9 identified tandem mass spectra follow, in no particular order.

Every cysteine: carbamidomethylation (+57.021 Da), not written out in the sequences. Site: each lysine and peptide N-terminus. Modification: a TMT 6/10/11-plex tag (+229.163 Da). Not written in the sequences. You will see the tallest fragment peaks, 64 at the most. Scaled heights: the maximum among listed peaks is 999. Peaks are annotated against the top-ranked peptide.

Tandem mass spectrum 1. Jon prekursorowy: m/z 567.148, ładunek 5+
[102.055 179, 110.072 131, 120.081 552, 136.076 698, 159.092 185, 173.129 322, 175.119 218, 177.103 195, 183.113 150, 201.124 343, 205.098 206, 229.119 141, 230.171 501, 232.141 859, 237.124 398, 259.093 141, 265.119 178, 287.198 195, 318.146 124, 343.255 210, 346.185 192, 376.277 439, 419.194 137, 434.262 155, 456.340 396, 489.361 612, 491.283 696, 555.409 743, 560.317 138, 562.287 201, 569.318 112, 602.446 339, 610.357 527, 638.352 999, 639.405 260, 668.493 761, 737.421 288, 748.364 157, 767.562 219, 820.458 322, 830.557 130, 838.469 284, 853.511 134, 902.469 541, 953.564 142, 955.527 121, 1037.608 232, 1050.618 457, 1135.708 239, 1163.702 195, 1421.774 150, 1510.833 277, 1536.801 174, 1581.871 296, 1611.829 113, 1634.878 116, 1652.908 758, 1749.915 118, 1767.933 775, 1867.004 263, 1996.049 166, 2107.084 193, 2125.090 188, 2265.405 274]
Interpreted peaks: 175.119 y1 +R, 346.185 y3 +GN, 560.317 y5 +TI, 902.469 y9, 343.255 b1 +L, 456.340 b2 +I, 555.409 b3 +V, 668.493 b4 +L, 767.562 b5 +V, 230.171 intact tag
Putative IDs:
1. LIVLVPPSKPTVNIPSSATIGNR (probable)
Mods: only the fixed ones
Source protein: Junctional adhesion molecule A (F11R, Q9Y624)

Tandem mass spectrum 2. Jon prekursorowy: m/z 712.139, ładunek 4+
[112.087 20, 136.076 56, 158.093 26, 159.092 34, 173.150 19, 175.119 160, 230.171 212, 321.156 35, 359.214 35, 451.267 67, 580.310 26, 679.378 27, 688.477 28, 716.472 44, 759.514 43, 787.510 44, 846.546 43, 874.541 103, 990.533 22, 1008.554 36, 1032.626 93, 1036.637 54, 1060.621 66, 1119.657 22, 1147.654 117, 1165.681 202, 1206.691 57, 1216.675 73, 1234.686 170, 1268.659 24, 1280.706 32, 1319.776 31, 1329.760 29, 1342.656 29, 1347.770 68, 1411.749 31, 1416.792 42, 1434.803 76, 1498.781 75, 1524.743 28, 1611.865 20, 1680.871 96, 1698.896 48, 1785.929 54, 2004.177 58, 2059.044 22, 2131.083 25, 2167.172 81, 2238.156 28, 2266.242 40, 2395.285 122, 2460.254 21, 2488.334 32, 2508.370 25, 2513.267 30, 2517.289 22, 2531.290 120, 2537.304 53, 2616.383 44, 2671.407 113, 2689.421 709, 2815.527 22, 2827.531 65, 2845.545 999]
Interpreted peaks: 175.119 y1 +R, 451.267 y3 +LY, 580.310 y4 +E, 679.378 y5 +V, 1036.637 y6 +K, 1165.681 y7 +E, 1280.706 y8 +D, 1411.749 y9 +M, 1498.781 y10 +S, 1611.865 y11 +L, 1698.896 y12 +S, 1785.929 y13 +S, 2059.044 y15 +SW, 359.214 b1 +E, 716.472 b2 +K, 787.510 b3 +A, 874.541 b4 +S, 1060.621 b5 +W, 1147.654 b6 +S, 1234.686 b7 +S, 1347.770 b8 +L, 1434.803 b9 +S, 1680.871 b11 +MD, 2167.172 b13 +EK, 2266.242 b14 +V, 2395.285 b15 +E, 2508.370 b16 +L, 158.093 y1-NH3, 321.156 y2-NH3, 1216.675 b7-H2O, 1329.760 b8-H2O, 1416.792 b9-H2O, 688.477 a2, 759.514 a3, 846.546 a4, 1032.626 a5, 1119.657 a6, 1206.691 a7, 1319.776 a8, 2845.545 precursor, 112.087 immonium R-NH3, 136.076 immonium Y, 159.092 immonium W, 230.171 intact tag
Putative IDs:
1. EKASWSSLSMDEKVELYR (confident)
Mods: only the fixed ones
Source protein: Cytochrome c oxidase subunit 4 isoform 1, mitochondrial (COX4I1, P13073)

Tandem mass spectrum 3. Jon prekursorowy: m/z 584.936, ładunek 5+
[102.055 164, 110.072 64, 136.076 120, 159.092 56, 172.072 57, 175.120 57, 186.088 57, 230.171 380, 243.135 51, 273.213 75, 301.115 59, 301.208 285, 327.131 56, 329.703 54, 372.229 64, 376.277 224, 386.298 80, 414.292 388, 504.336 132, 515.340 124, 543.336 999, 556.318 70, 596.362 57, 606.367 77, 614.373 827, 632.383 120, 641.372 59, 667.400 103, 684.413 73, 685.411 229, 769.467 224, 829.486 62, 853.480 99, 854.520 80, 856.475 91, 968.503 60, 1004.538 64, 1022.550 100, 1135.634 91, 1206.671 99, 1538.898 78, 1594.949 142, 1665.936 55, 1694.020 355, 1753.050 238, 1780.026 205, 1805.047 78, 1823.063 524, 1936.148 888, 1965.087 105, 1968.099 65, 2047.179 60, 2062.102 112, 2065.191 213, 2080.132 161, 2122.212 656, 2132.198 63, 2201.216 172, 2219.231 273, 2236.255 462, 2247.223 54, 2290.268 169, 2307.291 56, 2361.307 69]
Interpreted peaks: 376.277 y1 +K, 504.336 y2 +Q, 667.400 y3 +Y, 853.480 y4 +W, 968.503 y5 +D, 1594.949 y8 +KIR, 1694.020 y9 +V, 1823.063 y10 +E, 1936.148 y11 +L, 2065.191 y12 +E, 2122.212 y13 +G, 2236.255 y14 +N, 2307.291 y15 +A, 301.208 b1 +A, 414.292 b2 +L, 543.336 b3 +E, 614.373 b4 +A, 685.411 b5 +A, 856.475 b7 +NG, 1805.047 y10-H2O, 2047.179 y12-H2O, 2219.231 y14-NH3, 2290.268 y15-NH3, 2361.307 y16-NH3, 596.362 b4-H2O, 1780.026 b13-NH3, 273.213 a1, 386.298 a2, 515.340 a3, 172.072 NG internal, 186.088 AN internal, 243.135 LE internal, 301.115 NGE internal, 102.055 immonium E, 136.076 immonium Y, 159.092 immonium W, 230.171 intact tag
Putative IDs:
1. ALEAANGELEVKIRDWYQK (confident)
Mods: only the fixed ones
Source protein: Keratin, type I cytoskeletal 19 (KRT19, P08727)

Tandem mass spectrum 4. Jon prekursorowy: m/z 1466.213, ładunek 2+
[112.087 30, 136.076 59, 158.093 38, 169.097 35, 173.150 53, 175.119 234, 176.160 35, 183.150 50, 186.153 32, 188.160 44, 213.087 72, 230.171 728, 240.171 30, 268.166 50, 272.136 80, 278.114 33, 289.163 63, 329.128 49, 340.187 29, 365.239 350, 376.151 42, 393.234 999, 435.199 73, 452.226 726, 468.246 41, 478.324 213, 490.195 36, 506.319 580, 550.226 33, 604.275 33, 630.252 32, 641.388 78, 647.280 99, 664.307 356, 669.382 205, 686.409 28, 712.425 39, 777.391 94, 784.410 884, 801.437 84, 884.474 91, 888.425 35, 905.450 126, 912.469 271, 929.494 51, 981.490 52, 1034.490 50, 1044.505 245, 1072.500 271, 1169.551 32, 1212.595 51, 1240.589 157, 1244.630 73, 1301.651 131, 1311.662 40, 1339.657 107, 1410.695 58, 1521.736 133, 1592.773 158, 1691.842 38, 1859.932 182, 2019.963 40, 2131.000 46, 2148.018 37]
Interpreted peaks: 175.119 y1 +R, 289.163 y2 +N, 452.226 y3 +Y, 664.307 y5 +PD, 777.391 y6 +L, 905.450 y7 +Q, 1034.490 y8 +E, 1244.630 y10 +PI, 1301.651 y11 +G, 1521.736 y13 +GY, 1592.773 y14 +A, 1691.842 y15 +V, 1859.932 y17 +PA, 2019.963 y18 +C, 2148.018 y19 +Q, 393.234 b1 +Y, 506.319 b2 +I, 669.382 b3 +Y, 784.410 b4 +D, 912.469 b5 +Q, 1072.500 b6 +C, 1169.551 b7 +P, 1240.589 b8 +A, 1339.657 b9 +V, 1410.695 b10 +A, 158.093 y1-NH3, 272.136 y2-NH3, 435.199 y3-NH3, 550.226 y4-NH3, 647.280 y5-NH3, 888.425 y7-NH3, 2131.000 y19-NH3, 365.239 a1, 478.324 a2, 641.388 a3, 884.474 a5, 1044.505 a6, 1212.595 a8, 1311.662 a9, 169.097 PA internal, 213.087 PD internal, 268.166 PAV internal, 278.114 YN internal, 329.128 CPA internal, 340.187 PIE internal, 376.151 PDY internal, 468.246 PIEQ internal, 490.195 PDYN internal, 112.087 immonium R-NH3, 136.076 immonium Y, 230.171 intact tag
Putative IDs:
1. YIYDQCPAVAGYGPIEQLPDYNR (confident)
Mods: only the fixed ones
Source protein: Cytochrome b-c1 complex subunit 1, mitochondrial (UQCRC1, P31930)

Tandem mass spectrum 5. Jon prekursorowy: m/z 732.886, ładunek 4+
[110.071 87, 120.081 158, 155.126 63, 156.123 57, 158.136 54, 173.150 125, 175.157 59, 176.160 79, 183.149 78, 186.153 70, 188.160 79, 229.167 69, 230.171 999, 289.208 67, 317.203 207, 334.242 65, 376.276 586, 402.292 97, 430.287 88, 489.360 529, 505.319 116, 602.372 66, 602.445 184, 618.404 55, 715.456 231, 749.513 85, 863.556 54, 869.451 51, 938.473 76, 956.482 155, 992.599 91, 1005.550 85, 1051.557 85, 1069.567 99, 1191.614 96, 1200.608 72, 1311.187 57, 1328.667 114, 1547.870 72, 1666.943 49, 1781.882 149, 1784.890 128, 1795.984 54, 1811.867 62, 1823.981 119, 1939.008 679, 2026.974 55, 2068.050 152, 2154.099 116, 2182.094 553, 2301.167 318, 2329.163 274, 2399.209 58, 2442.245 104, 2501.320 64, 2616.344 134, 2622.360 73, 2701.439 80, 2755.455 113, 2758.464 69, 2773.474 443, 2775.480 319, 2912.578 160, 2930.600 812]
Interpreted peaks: 376.276 y1 +K, 505.319 y2 +E, 618.404 y3 +L, 715.456 y4 +P, 869.451 b6, 956.482 b7 +S, 1069.567 b8 +L, 1200.608 b9 +M, 1328.667 b10 +Q, 938.473 b7-H2O, 1051.557 b8-H2O, 1811.867 b15-H2O, 110.071 immonium H, 230.171 intact tag
Putative IDs:
1. ALASCHSLMQLDDGTLVGDPLEK (probable)
Mods: only the fixed ones
Source protein: Endoplasmic reticulum transmembrane helix translocase (ATP13A1, Q9HD20)

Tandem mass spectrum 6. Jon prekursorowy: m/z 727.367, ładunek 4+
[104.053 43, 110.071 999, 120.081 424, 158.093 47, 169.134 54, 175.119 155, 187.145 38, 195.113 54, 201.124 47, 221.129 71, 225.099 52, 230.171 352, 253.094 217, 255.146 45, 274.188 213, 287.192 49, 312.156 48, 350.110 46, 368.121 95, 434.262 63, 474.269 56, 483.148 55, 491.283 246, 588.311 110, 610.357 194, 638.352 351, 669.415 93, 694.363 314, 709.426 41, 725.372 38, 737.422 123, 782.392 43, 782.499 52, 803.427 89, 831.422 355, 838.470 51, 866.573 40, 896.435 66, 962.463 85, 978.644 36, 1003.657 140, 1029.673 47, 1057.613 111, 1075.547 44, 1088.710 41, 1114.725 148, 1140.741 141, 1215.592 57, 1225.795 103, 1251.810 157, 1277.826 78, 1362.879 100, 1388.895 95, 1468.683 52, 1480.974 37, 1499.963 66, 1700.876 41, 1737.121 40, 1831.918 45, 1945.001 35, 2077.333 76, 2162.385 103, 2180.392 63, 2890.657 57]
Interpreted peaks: 175.119 y1 +R, 1057.613 y7, 1700.876 y12, 1831.918 y13 +M, 1945.001 y14 +L, 694.363 b4, 831.422 b5 +H, 962.463 b6 +M, 1075.547 b7 +L, 158.093 y1-NH3, 255.146 y2-NH3, 803.427 a5, 104.053 immonium M, 110.071 immonium H, 120.081 immonium F, 230.171 intact tag
Putative IDs:
1. TFTDHMLMVEWNDKGWGQPR (probable)
Mods: only the fixed ones
Source protein: Branched-chain-amino-acid aminotransferase, mitochondrial (BCAT2, O15382)

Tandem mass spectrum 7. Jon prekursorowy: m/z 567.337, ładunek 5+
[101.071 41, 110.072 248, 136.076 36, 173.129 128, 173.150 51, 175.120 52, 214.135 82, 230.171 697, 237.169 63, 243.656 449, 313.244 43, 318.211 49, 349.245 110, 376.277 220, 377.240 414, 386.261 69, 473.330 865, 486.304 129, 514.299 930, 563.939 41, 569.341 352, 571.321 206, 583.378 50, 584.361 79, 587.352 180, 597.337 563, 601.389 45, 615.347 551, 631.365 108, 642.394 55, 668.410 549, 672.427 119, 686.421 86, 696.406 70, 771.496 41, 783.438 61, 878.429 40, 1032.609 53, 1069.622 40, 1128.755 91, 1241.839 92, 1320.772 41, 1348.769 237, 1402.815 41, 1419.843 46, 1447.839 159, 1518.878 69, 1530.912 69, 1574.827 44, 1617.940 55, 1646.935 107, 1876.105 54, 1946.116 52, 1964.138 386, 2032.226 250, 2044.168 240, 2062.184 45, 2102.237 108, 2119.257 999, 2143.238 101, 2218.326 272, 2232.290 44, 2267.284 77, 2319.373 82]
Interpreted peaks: 376.277 y1 +K, 473.330 y2 +P, 237.169 y2++, 601.389 y3 +Q, 672.427 y4 +A, 771.496 y5 +V, 1128.755 y6 +K, 1241.839 y7 +I, 1530.912 y9 +CE, 2032.226 y12 +GSK, 2119.257 y13 +S, 2218.326 y14 +V, 2319.373 y15 +T, 377.240 b1 +F, 514.299 b2 +H, 615.347 b3 +T, 2062.184 b12, 2232.290 b14 +VA, 583.378 y3-H2O, 584.361 y3-NH3, 2102.237 y13-NH3, 597.337 b3-H2O, 696.406 b4-H2O, 783.438 b5-H2O, 2044.168 b12-H2O, 2143.238 b13-H2O, 349.245 a1, 486.304 a2, 587.352 a3, 563.939 precursor-NH3^5, 101.071 immonium Q, 110.072 immonium H, 230.171 intact tag
Putative IDs:
1. FHTVSGSKCEIKVAQPK (confident)
Mods: only the fixed ones
Source protein: Heterogeneous nuclear ribonucleoprotein A/B (HNRNPAB, Q99729)

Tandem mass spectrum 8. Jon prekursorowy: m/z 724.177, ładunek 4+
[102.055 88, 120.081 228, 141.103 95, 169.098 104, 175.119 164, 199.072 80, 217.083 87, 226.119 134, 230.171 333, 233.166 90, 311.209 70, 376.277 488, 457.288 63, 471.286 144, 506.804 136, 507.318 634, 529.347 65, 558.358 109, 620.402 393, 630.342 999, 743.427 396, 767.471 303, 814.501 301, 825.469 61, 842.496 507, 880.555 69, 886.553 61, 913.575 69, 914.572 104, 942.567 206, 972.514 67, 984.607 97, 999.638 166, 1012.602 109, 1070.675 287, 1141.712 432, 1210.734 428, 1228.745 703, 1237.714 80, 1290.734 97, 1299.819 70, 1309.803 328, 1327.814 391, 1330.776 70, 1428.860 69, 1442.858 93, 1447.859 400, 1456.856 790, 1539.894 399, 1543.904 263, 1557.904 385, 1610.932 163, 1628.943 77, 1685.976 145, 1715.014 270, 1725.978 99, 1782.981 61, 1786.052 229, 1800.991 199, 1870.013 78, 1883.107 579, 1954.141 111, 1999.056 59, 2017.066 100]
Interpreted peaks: 175.119 y1 +R, 529.347 y4 +ILQ, 972.514 y8, 1442.858 y10 +LK, 1543.904 y11 +T, 630.342 b3 +RED, 743.427 b4 +L, 842.496 b5 +V, 471.286 b6++ +V, 1012.602 b7 +A, 506.804 b7++, 1237.714 b10 +PAG, 825.469 b5-NH3, 814.501 a5, 984.607 a7, 226.119 PAG internal, 102.055 immonium E, 230.171 intact tag
Putative IDs:
1. REDLVVAPAGITLKEANEILQR (confident)
Mods: only the fixed ones
Source protein: Inosine-5'-monophosphate dehydrogenase 2 (IMPDH2, P12268)

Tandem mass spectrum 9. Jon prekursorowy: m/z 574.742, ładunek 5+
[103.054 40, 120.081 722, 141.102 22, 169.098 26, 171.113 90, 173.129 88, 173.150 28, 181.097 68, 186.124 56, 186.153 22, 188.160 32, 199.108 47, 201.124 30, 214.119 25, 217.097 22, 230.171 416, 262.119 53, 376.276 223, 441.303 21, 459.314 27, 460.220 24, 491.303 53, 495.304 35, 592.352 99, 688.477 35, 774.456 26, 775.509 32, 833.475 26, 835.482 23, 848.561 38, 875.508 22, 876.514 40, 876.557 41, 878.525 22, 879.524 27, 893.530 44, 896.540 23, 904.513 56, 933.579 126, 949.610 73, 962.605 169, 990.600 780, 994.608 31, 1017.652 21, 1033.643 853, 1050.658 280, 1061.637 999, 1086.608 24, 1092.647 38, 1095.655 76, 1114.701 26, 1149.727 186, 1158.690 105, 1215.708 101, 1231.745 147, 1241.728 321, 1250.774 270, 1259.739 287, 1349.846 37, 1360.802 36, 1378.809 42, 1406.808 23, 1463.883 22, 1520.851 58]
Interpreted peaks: 376.276 y1 +K, 491.303 y2 +D, 592.352 y3 +T, 949.610 y4 +K, 1050.658 y5 +T, 1149.727 y6 +V, 1250.774 y7 +T, 1349.846 y8 +V, 1463.883 y9 +N, 688.477 b2 +TK, 775.509 b3 +S, 876.557 b4 +T, 933.579 b5 +G, 990.600 b6 +G, 1061.637 b7 +A, 1158.690 b8 +P, 1259.739 b9 +T, 1406.808 b10 +F, 1520.851 b11 +N, 1241.728 b9-H2O, 848.561 a4, 962.605 a6, 1033.643 a7, 1231.745 a9, 1378.809 a10, 141.102 AP-CO internal, 169.098 AP internal, 171.113 PT-CO internal, 173.129 VT-CO internal, 181.097 PT-H2O internal, 186.124 NV-CO internal, 199.108 PT internal, 201.124 VT internal, 214.119 NV internal, 262.119 FN internal, 441.303 TK-H2O internal, 459.314 TK internal, 460.220 PTFN internal, 120.081 immonium F, 230.171 intact tag
Putative IDs:
1. TKSTGGAPTFNVTVTKTDK (confident)
Mods: only the fixed ones
Source protein: Profilin-1 (PFN1, P07737)

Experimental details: Derived from Homo sapiens. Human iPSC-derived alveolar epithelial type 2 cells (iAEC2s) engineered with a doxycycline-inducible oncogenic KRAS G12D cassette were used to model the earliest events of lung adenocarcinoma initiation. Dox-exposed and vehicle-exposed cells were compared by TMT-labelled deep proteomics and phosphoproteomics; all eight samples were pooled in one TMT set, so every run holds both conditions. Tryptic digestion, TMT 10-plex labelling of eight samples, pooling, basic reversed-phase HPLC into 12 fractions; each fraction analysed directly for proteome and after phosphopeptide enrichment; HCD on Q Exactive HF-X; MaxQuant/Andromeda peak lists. Proteins were cut into peptides with trypsin. Tandem mass spectra were obtained on Q Exactive HF-X. These are deconvoluted peaks, so an ion of higher charge, the precursor included, can appear at its 1+ m/z.